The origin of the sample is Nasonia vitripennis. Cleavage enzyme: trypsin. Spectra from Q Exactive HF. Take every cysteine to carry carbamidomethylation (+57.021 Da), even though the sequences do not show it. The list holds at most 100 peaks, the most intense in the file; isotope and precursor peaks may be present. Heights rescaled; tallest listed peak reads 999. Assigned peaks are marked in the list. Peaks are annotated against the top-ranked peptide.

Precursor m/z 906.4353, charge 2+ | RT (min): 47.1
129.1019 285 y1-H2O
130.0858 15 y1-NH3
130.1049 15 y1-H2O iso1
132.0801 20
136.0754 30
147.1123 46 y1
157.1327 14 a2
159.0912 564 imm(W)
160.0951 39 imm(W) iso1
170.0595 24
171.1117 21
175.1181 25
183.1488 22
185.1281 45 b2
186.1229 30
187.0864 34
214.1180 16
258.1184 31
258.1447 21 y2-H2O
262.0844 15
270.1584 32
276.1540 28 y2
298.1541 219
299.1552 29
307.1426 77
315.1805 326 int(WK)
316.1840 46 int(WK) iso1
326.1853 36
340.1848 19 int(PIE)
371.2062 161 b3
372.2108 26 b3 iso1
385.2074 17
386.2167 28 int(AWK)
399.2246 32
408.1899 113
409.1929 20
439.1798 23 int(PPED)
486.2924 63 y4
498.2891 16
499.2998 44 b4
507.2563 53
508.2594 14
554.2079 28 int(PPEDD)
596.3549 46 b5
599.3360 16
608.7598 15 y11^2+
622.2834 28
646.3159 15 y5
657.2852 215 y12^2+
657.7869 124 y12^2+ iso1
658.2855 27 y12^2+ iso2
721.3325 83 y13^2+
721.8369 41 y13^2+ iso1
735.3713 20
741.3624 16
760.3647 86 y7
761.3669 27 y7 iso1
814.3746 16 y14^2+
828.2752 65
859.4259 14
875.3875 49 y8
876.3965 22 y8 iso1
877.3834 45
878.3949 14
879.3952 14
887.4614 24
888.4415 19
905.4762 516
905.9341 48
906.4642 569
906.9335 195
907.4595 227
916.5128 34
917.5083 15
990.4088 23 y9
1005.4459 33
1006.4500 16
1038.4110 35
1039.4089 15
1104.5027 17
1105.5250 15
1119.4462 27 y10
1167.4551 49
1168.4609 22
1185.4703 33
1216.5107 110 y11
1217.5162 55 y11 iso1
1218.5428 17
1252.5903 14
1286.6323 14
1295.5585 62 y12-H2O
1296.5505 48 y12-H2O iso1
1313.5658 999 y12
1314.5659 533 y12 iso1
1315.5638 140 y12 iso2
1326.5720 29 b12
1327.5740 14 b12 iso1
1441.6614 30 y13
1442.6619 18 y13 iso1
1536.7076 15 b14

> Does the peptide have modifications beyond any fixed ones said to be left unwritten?
Nope.

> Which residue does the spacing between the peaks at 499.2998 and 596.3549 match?
Taking the difference yields 97.0551, in agreement with proline (P), residue mass 97.0528.

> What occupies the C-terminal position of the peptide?
Lysine (K)

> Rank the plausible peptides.
LAWKPPEDDGGCPIEK
Conf.: high, 99%

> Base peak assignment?
Assignment for m/z 1313.5658: y12, i.e. the last 12 residues (PPEDDGGCPIEK), charge 1+.